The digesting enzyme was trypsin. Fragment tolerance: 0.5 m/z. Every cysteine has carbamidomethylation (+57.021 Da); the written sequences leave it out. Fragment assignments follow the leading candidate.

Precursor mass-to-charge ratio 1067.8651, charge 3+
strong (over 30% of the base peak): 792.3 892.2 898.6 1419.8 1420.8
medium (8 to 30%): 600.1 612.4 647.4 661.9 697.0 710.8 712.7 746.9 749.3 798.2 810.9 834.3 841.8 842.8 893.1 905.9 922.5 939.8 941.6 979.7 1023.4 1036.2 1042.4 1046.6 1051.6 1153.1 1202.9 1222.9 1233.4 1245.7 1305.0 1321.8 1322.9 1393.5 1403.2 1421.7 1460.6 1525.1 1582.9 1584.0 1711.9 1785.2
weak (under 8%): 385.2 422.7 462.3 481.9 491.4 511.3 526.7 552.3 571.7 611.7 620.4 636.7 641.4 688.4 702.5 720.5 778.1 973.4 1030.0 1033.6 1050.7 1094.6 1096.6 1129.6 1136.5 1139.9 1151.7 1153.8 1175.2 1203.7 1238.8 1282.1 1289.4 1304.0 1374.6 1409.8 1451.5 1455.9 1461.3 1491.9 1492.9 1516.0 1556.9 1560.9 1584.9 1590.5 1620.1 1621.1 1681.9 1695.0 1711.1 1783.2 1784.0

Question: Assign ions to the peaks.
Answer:
641.4: y5
841.8: y7
898.6: y8
1419.8: y12
1582.9: y13
792.3: y13^2
1711.1: y14
905.9: y15^2
620.4: b6
979.7: b9
1151.7: b11
1222.9: b12
1321.8: b13
697.0: b14^2
1491.9: b15
746.9: b15^2
1620.1: b16
810.9: b16^2
1783.2: b17
892.2: b17^2
1403.2: b26^2 or y26-18^2
1322.9: b13+i
1420.8: y12+i
1492.9: b15+i
1621.1: b16+i
1784.0: b17+i

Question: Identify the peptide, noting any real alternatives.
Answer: K[Label:13C(6)15N(2)]LEAAVDDETAAVAVQYPNFYGSIEDLEK[Label:13C(6)15N(2)]
Assignment confidence: 98%

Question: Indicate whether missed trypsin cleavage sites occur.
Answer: No, none.

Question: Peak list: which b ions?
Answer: b6, b9, b11, b12, b13, b14, b15, b16 and b17.

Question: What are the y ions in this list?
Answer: y5, y7, y8, y12, y13, y14 and y15.

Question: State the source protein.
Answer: Probable glycine dehydrogenase (decarboxylating) subunit 1 (gcvPA, P64217), residues 198 to 226.